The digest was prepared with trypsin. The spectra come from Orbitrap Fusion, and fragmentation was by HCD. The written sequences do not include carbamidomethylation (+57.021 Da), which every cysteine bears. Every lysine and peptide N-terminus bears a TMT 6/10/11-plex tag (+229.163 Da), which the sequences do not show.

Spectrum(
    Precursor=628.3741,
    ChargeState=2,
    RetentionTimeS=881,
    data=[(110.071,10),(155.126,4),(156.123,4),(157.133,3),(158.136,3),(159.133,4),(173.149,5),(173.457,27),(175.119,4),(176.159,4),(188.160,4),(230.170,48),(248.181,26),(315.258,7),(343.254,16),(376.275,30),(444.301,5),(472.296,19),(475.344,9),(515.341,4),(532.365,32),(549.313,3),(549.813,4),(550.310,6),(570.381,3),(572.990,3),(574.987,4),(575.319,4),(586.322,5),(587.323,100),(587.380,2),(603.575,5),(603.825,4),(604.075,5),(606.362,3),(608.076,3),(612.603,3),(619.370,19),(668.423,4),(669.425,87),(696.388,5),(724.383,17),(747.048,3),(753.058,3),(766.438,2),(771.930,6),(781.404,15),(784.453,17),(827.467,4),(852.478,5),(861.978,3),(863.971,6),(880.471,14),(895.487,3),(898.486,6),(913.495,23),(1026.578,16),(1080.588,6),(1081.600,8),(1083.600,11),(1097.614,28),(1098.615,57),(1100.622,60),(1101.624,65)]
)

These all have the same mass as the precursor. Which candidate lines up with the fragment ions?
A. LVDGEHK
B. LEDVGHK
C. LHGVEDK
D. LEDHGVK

Choice D (LEDHGVK).

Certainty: very strong, 99%
Fragment annotation:
mz,ion
376.275,y(1)
475.344,y(2)
532.365,y(3)
669.425,y(4)
784.453,y(5)
913.495,y(6)
343.254,b(1)
472.296,b(2)
587.323,b(3)
724.383,b(4)
781.404,b(5)
880.471,b(6)
515.341,y(3)-17
766.438,y(5)-18
895.487,y(6)-18
315.258,a(1)
444.301,a(2)
696.388,a(4)
852.478,a(6)
619.370,prec-18^2
110.071,H immonium
230.170,intact tag